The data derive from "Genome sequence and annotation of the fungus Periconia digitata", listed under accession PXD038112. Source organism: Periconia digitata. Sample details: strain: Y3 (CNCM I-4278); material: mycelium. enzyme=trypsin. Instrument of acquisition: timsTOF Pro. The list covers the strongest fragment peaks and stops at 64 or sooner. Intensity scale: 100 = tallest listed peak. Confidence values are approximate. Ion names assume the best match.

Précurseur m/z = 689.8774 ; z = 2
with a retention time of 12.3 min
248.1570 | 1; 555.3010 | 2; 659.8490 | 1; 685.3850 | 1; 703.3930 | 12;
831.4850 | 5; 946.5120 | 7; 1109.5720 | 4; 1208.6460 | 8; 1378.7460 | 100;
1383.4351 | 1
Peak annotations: y(2) (248.1570), y(7) (703.3930), y(8) (831.4850), y(9) (946.5120), y(10) (1109.5720), y(11) (1208.6460), y(7)-H2O (685.3850), precursor (1378.7460)
Best hit: AVVYDKPGTISTK
Assignment confidence: 0.99
Formula: C62H103N15O20 | Calculated monoisotopic mass: 1377.7504 Da | Cleavages seen: 6 of 12 | Source protein: Enoyl reductase (ER) domain-containing protein (PDIGIT_LOCUS1502, A0A9W4U6B1) | Taxon: Periconia digitata | Stretches of unproven order: A1-V2, P7-S11, T12-K13